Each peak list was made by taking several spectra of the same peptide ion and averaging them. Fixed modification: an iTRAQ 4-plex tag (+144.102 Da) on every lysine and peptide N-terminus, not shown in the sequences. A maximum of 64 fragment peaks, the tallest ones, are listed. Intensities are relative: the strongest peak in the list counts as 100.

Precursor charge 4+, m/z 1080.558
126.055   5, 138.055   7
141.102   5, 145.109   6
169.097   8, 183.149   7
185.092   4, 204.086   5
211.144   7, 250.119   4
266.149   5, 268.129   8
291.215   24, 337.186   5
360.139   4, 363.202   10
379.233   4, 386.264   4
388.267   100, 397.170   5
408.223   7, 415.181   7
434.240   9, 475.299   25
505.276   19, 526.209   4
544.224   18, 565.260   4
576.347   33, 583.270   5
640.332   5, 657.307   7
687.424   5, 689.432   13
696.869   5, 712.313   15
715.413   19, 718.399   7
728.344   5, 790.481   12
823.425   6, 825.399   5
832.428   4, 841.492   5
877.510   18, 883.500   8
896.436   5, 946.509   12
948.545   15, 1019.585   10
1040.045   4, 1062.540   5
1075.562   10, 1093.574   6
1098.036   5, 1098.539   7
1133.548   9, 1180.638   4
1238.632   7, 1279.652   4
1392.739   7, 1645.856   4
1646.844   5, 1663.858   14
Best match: KGEDLDFWLSTT[+79.9663]PPPAAAPIPAPSTEELAASTITSPK (50%) / KGEDLDFWLS[+79.9663]TTPPPAAAPIPAPSTEELAASTITSPK (30%) / KGEDLDFWLST[+79.9663]TPPPAAAPIPAPSTEELAASTITSPK (20%)
Species: Mus musculus
Peak assignments (top candidate):
126.055   5 (?), 138.055   7 (?)
141.102   5 (int(PA-CO)), 145.109   6 (whole tag)
169.097   8 (int(PA)), 183.149   7 (int(PI-CO))
185.092   4 (int(PS)), 204.086   5 (?)
211.144   7 (int(PI)), 250.119   4 (?)
266.149   5 (int(PPA)), 268.129   8 (?)
291.215   24 (y1), 337.186   5 (int(PPAA))
360.139   4 (int(TEE)), 363.202   10 (int(PPPA))
379.233   4 (int(APIP)), 386.264   4 (?)
388.267   100 (y2), 397.170   5 (?)
408.223   7 (int(PPAAA)), 415.181   7 (int(GEDL))
434.240   9 (int(PPPAA)), 475.299   25 (y3)
505.276   19 (int(PPPAAA)), 526.209   4 (?)
544.224   18 (int(PSTEE)), 565.260   4 (?)
576.347   33 (y4), 583.270   5 (int(PAPSTE))
640.332   5 (b8++), 657.307   7 (int(PSTEEL))
687.424   5 (?), 689.432   13 (y5)
696.869   5 (b9++), 712.313   15 (?)
715.413   19 (?), 718.399   7 (b4)
728.344   5 (?), 790.481   12 (y6)
823.425   6 (?), 825.399   5 (?)
832.428   4 (b12-H3PO4++), 841.492   5 (?)
877.510   18 (y7), 883.500   8 (?)
896.436   5 (?), 946.509   12 (b6)
948.545   15 (y8), 1019.585   10 (y9)
1040.045   4 (?), 1062.540   5 (?)
1075.562   10 (b7-H2O), 1093.574   6 (b7)
1098.036   5 (b17++), 1098.539   7 (b17++ isotope)
1133.548   9 (b18++), 1180.638   4 (?)
1238.632   7 (b20++), 1279.652   4 (b8)
1392.739   7 (b9), 1645.856   4 (?)
1646.844   5 (?), 1663.858   14 (b12-H3PO4)

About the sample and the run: Sample source (organism): Mus musculus. Fragmentation by HCD.